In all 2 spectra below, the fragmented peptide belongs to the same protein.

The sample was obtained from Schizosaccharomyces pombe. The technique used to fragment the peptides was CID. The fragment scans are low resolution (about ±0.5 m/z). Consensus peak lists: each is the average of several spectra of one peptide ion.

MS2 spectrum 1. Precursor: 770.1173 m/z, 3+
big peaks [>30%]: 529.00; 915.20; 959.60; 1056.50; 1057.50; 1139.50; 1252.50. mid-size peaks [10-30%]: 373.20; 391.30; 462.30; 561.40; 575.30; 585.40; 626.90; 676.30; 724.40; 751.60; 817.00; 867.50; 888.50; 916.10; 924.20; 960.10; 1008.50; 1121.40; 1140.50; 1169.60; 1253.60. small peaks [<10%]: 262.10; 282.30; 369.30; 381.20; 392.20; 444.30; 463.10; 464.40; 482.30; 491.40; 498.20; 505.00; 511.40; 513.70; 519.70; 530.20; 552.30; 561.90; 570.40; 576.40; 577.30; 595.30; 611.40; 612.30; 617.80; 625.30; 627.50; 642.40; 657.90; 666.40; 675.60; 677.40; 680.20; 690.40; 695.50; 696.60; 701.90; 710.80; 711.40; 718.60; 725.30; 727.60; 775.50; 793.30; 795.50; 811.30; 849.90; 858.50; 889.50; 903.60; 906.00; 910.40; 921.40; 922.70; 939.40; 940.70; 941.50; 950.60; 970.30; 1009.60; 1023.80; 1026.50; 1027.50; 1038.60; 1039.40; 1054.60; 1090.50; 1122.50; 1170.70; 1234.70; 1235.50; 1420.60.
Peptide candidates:
1. VVGIELLSQSLLPAIVTLAEDK | very strong
Fragment matches:
262.10  y2
391.30  y3
462.30  y4
575.30  y5
676.30  y6
775.50  y7
888.50  y8
1056.50  y10
529.00  y10^2
1169.60  y11
585.40  y11^2
906.00  y17^2
369.30  b4
498.20  b5
611.40  b6
724.40  b7
939.40  b9
1026.50  b10
1139.50  b11
570.40  b11^2
1252.50  b12
626.90  b12^2
710.80  b14^2
817.00  b16^2
867.50  b17^2
924.20  b18^2
373.20  y3-H2O
1038.60  y10-H2O
1008.50  b10-H2O
561.40  b11-H2O^2
1234.70  b12-H2O
858.50  b17-H2O^2
915.20  b18-H2O^2
959.60  y9 or b19^2
392.20  y3 iso1
463.10  y4 iso1
576.40  y5 iso1
612.30  b6 iso1
677.40  y6 iso1
725.30  b7 iso1
889.50  y8 iso1
1027.50  b10 iso1
1039.40  y10-H2O iso1
1057.50  y10 iso1
1140.50  b11 iso1
1170.70  y11 iso1
1235.50  b12-H2O iso1
1253.60  b12 iso1

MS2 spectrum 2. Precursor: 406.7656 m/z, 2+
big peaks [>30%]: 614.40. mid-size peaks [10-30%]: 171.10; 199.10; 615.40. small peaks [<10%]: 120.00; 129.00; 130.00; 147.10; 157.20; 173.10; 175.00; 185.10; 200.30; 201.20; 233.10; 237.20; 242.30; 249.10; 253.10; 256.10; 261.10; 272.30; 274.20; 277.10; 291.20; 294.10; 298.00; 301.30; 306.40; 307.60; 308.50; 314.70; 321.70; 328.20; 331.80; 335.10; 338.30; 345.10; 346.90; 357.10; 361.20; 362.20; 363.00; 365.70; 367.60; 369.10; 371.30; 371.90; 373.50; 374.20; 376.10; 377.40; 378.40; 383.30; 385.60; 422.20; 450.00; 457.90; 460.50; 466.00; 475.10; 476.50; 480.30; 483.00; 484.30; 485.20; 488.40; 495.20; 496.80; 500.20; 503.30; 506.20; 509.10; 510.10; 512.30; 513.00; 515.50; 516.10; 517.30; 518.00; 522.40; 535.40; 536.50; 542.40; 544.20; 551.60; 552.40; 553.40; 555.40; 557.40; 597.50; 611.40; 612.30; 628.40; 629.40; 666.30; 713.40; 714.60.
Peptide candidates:
1. VVGPSLIK | very strong
Fragment matches:
147.10  y1
557.40  y5
614.40  y6
713.40  y7
199.10  b2
553.40  b6
130.00  y1-NH3
535.40  b6-H2O
171.10  a2
536.50  b6-H2O iso1
615.40  y6 iso1
714.60  y7 iso1

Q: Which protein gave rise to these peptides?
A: Protein phosphatase PP2A regulatory subunit A (paa1, Q9UT08).

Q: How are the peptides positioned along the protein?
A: VVGPSLIK (275-282), VVGIELLSQSLLPAIVTLAEDK (392-413).

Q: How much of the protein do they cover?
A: The coverage comes to 30 of 590 residues, or 5%.